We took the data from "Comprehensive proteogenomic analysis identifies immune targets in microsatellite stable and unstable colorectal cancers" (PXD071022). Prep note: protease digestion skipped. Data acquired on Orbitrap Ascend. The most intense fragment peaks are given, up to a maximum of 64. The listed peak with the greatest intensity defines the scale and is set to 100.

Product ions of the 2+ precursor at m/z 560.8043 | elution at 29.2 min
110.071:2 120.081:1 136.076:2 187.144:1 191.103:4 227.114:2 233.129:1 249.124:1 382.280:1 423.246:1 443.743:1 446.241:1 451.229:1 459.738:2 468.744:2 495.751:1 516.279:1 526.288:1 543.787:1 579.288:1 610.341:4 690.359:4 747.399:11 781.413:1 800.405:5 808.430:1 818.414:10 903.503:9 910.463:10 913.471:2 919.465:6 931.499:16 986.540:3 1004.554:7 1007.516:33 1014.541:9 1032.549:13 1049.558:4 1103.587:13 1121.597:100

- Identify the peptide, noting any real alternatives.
  1. IPYHNRIHA | high

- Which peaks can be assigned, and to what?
  110.071 H immonium
136.076 Y immonium
227.114 y2
495.751 y8-NH3 2+
516.279 b8 2+
610.341 y5
747.399 y6
781.413 b6
910.463 y7
1007.516 y8

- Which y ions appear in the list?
  y2, y5, y6, y7 and y8.

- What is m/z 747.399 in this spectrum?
  The annotation at m/z 747.399 is y6, which stands for the last 6 residues (HNRIHA), charge 1+.